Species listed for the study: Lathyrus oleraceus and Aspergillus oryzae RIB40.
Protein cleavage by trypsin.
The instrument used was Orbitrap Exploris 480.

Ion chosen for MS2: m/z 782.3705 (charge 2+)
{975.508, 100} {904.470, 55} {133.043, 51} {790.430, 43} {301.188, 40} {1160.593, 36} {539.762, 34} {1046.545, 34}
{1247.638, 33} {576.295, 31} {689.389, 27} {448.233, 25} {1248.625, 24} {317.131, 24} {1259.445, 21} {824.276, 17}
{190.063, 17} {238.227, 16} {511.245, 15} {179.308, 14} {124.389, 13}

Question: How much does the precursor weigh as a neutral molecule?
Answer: The m/z less the proton mass (1.00728), all multiplied by 2, is 1562.726 Da.

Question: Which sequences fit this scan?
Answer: VGC(+57.02)SNAANTLQC(+57.02)LR (high)

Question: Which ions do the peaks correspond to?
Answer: 133.043 -> Imm-C(cam); 317.131 -> b(3); 448.233 -> y(3); 576.295 -> y(4); 689.389 -> y(5); 790.430 -> y(6); 904.470 -> y(7); 975.508 -> y(8); 1046.545 -> y(9); 1160.593 -> y(10); 1247.638 -> y(11)

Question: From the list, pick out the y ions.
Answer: y3, y4, y5, y6, y7, y8, y9, y10 and y11.

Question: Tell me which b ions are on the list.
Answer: b3.

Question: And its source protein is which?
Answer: Carboxylic ester hydrolase (AO090012000766, Q2UC28, Aspergillus oryzae), residues 268 to 281.

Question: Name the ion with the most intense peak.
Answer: Peak at m/z 975.508, assigned y(8): the last 8 residues (ANTLQCLR), charge 1+.